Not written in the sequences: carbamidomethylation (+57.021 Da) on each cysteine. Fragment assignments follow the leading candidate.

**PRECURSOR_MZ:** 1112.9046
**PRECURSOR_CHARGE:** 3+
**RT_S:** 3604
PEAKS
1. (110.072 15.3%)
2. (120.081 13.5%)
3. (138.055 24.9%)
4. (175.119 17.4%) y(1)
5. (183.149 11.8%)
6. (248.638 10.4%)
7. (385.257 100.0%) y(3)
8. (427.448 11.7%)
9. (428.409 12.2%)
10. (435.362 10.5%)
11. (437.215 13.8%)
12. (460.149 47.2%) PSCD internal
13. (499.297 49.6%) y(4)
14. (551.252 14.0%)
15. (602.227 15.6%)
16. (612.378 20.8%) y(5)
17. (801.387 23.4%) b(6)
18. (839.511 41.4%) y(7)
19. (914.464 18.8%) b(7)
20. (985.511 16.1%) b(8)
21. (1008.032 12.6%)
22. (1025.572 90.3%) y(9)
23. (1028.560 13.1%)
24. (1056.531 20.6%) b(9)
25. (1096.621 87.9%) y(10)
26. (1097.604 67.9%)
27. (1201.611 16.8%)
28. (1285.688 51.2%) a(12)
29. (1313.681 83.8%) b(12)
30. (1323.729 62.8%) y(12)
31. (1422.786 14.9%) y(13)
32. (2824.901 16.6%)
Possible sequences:
* RITWDELAASGLPSCDAAVNLAGENILNPLR: 90%
Formula: C144H234N42O47S
Precursor error: -0.4 ppm
Protein match: Epimerase family protein SDR39U1 (SDR39U1, Q9NRG7)
Residues: 38-68
Precursor neutral mass: 3335.692 Da

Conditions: The sample under study is from Homo sapiens. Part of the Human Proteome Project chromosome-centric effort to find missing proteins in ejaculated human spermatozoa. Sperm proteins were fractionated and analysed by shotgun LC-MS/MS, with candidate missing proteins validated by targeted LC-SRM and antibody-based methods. Ejaculated human spermatozoa proteins fractionated and trypsin-digested; shotgun LC-MS/MS on Q Exactive instruments, with targeted LC-SRM and immunohistochemistry validation. Conditions of this sample: material: ejaculated spermatozoa. Fragmentation by HCD.